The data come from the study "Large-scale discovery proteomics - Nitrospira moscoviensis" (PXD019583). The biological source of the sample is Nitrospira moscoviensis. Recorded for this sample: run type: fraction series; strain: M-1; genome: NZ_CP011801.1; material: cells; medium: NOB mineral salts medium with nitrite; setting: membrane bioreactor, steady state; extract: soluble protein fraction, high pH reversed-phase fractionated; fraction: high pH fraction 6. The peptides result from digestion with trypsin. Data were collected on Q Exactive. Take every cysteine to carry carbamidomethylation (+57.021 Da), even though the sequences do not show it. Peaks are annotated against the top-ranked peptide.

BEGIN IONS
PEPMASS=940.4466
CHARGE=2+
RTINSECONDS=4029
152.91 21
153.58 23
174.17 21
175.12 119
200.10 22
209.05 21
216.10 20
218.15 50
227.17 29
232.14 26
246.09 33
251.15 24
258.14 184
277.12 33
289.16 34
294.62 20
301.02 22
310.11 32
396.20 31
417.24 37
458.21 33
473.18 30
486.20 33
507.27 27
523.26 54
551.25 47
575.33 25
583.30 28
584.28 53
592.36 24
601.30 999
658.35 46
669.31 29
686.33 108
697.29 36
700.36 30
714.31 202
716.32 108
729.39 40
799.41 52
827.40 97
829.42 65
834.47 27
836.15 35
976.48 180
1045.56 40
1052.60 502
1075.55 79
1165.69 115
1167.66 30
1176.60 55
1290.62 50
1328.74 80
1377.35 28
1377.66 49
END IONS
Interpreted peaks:
175.12 y1
289.16 y2
601.30 y5
716.32 y6
829.42 y7
976.48 y8
1075.55 y9
1176.60 y10
1290.62 y11
1377.66 y12
258.14 b3
583.30 y5-H2O
584.28 y5-NH3
486.20 b5-NH3
246.09 internal-MN
Best candidate: SGLMNSNTVFLDPNTNR (almost certain)
PTMs: none; Molecular formula: C78H126N24O28S; Monoisotopic mass: 1878.8894 Da; Error: -5.7 ppm; Share of listed intensity explained: 49%; Cleavages seen: 11 of 16; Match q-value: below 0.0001; Protein match: Putative Lipoprotein, TraT related (NITMOv2_4832, A0A0K2GJR9); Residues: 21-37
Probable second peptide in the scan: LQGDHYIPIIAPIGTDR [z=2] - b5 551.25, y6 658.35, b6 714.31, y7 729.39, b7 827.40, y10 1052.60, y11 1165.69, y12 1328.74